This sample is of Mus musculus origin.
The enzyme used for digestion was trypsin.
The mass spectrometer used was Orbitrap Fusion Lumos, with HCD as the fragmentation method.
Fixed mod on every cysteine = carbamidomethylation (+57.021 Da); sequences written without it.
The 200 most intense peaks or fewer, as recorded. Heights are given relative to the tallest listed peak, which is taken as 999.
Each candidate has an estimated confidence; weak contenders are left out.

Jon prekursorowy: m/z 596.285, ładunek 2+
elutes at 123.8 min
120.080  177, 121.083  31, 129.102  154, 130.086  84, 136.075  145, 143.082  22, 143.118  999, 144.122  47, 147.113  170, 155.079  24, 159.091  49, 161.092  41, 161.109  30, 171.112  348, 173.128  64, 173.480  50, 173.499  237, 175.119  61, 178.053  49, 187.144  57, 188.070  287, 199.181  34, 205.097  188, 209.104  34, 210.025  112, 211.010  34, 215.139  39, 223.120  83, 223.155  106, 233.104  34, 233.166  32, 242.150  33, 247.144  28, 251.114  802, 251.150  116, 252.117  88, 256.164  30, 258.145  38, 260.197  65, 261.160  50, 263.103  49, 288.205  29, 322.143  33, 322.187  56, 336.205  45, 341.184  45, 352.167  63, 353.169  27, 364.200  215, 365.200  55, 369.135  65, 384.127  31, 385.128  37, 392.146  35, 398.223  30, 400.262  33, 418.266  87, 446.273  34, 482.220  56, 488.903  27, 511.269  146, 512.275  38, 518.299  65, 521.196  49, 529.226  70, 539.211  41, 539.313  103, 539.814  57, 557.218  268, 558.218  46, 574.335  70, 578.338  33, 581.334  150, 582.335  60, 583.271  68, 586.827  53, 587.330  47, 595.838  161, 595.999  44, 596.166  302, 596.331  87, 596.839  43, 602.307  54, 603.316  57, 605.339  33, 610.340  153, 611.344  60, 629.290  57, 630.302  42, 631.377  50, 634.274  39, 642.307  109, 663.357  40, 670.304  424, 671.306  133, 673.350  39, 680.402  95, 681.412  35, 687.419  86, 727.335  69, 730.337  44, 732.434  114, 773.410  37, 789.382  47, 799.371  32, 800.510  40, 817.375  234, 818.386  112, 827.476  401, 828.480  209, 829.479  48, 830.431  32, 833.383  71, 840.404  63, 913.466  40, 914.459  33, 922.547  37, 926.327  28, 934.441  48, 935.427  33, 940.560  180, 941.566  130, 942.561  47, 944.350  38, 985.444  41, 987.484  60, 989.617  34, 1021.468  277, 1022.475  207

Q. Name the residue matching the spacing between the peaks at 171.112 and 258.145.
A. Between the peaks lies a gap of 87.033, matching serine (S), for which the residue mass is 87.032.

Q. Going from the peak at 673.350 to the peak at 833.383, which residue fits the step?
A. That is a gap of 160.033, so it matches cysteine (C) with carbamidomethylation (residue mass 160.031).

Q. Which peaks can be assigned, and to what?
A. Imm-F = 120.080; Imm-F M+1 = 121.083; a2 = 143.118; a2 M+1 = 144.122; Imm-W = 159.091; b2 = 171.112; y1 = 205.097; b3 = 258.145; internal AHL = 322.187; b4-H2O = 341.184; y2 = 352.167; y2 M+1 = 353.169; internal CAH = 369.135; internal HLF = 398.223; internal CAHL = 482.220; y4 = 602.307; y5 = 673.350; b7 = 727.335; y6 = 833.383; b8 = 840.404; y7 = 934.441; b9 = 987.484; y8 = 1021.468; y8 M+1 = 1022.475

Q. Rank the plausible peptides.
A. AVSTCAHLFW
Certainty: 99%